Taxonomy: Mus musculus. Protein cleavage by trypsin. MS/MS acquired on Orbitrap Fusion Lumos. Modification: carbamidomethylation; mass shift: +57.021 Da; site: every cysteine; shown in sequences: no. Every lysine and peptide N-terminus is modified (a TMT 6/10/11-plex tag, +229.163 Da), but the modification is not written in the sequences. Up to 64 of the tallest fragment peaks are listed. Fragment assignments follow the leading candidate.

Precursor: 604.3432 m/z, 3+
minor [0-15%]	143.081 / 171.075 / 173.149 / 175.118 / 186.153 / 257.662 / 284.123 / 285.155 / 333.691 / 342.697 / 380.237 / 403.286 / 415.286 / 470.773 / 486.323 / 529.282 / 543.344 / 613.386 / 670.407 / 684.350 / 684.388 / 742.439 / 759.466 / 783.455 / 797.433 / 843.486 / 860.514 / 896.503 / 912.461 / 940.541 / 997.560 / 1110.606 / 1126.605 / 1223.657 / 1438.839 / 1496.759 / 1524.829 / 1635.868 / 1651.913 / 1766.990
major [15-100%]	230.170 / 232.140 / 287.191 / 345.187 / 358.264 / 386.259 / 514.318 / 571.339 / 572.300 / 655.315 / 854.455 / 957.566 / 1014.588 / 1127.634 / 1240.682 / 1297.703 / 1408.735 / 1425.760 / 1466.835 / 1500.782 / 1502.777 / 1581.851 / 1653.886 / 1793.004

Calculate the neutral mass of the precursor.
1810.008 Da, obtained as 3 × (m/z − 1.00728).

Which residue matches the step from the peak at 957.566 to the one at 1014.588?
Peak-to-peak difference 57.022; matches glycine (G), residue mass 57.021.

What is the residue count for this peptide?
It has 14 residues.

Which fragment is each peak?
175.118 → y1+
232.140 → y2+
345.187 → y3+
759.466 → y5+
380.237 → y5++
860.514 → y6+
957.566 → y7+
1014.588 → y8+
1127.634 → y9+
1240.682 → y10+
1297.703 → y11+
1425.760 → y12+
1524.829 → y13+
287.191 → b1+
386.259 → b2+
514.318 → b3+
571.339 → b4+
684.388 → b5+
797.433 → b6+
854.455 → b7+
1466.835 → b11+
742.439 → y5-NH3+
843.486 → y6-NH3+
940.541 → y7-NH3+
470.773 → y7-NH3++
997.560 → y8-NH3+
1110.606 → y9-NH3+
1223.657 → y10-NH3+
1408.735 → y12-NH3+
358.264 → a2+
486.323 → a3+
543.344 → a4+
1438.839 → a11+
143.081 → internal GP[+15.9949]-CO
171.075 → internal GP[+15.9949]
284.123 → internal GP[+15.9949]P[+15.9949]
285.155 → internal VQG
415.286 → internal GK
613.386 → internal PTGK
783.455 → internal P[+15.9949]GPTGK
230.170 → whole tag

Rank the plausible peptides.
{"GVQGP[+15.9949]P[+15.9949]GPTGKP[+15.9949]GR": "very likely"}

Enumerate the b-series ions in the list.
b1, b2, b3, b4, b5, b6, b7 and b11.

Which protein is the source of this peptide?
Collagen alpha-1(V) chain (Col5a1, O88207), residues 595 to 608.

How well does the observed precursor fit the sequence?
Calculated m/z: 604.3440; error: -1.4 ppm.

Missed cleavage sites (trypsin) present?
Zero missed sites.